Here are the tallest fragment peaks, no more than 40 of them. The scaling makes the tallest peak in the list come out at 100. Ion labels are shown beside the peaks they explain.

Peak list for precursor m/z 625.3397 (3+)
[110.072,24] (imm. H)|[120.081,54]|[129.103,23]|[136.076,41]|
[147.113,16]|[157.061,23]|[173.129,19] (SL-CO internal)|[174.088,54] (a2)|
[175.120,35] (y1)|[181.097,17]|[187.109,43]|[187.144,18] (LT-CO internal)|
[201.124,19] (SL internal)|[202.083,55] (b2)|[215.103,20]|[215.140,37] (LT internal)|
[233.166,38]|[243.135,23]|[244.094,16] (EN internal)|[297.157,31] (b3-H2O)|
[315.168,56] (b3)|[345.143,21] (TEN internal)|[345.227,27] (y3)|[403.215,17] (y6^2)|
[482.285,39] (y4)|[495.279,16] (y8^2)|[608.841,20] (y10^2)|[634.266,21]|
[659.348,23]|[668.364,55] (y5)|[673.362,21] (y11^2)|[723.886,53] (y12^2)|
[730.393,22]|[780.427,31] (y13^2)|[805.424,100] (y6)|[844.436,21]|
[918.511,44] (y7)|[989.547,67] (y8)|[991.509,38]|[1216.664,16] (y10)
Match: NSLLTENLAIHWHGIR 0.99
Molecular formula: C84H132N26O23; Monoisotopic mass: 1872.9959 Da; Intensity explained: 68%; Backbone bonds with an ion: 12 of 15; Neutral mass: 1872.997 Da

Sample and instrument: The proteins were cleaved with trypsin. Fragmentation mode: HCD.